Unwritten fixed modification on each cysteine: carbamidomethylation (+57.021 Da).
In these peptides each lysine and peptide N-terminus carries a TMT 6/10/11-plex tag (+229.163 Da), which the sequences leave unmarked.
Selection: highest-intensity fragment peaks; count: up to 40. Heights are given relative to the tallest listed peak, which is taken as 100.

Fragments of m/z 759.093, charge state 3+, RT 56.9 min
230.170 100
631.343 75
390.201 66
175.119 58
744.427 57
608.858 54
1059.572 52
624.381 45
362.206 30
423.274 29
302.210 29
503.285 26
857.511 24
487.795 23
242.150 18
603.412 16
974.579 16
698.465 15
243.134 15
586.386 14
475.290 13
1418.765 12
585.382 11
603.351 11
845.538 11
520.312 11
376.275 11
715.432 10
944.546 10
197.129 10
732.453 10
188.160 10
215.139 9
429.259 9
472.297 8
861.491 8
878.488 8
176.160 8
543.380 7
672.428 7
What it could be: {"CLQLLSDLEELEAKR": "confident, 99%"}
PTMs: only the fixed ones | Elemental formula: C93[13C]8H173N23[15N]2O31S | Matched intensity: 83% | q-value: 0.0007 | From protein: Vacuolar ATPase assembly protein VMA22 (Vma22, Q8VE99) | Position in protein: 14-28 | Neutral mass: 2274.257 Da
Fragment ions: 175.119 -> y1, 215.139 -> internal-LE-CO, 230.170 -> tag ion, 242.150 -> internal-LQ, 243.134 -> internal-LE, 302.210 -> y3(2+), 362.206 -> a1, 390.201 -> b1, 423.274 -> y5(2+), 475.290 -> a2, 487.795 -> y6(2+), 503.285 -> b2, 586.386 -> y3-NH3, 603.351 -> a3, 603.412 -> y3, 608.858 -> y8(2+), 631.343 -> b3, 715.432 -> y4-NH3, 732.453 -> y4, 744.427 -> b4, 845.538 -> y5, 857.511 -> b5, 878.488 -> y13-NH3(2+), 944.546 -> b6, 974.579 -> y6, 1059.572 -> b7, 1418.765 -> y10

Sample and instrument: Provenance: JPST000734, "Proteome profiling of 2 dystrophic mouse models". Sample origin: Mus musculus. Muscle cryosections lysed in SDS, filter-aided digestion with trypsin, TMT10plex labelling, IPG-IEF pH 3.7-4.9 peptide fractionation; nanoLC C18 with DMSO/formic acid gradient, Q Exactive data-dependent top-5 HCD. Conditions of this sample: strain: C57BL/6 background; material: tibialis anterior muscle; health: mixed: healthy and Duchenne muscular dystrophy models; multiplexed genotypes: wild type, mdx, mdx52 (3 mice each); fraction: IEF fraction 50. Enzymatic digestion was performed using trypsin. MS instrument: Q Exactive | fragmentation: HCD.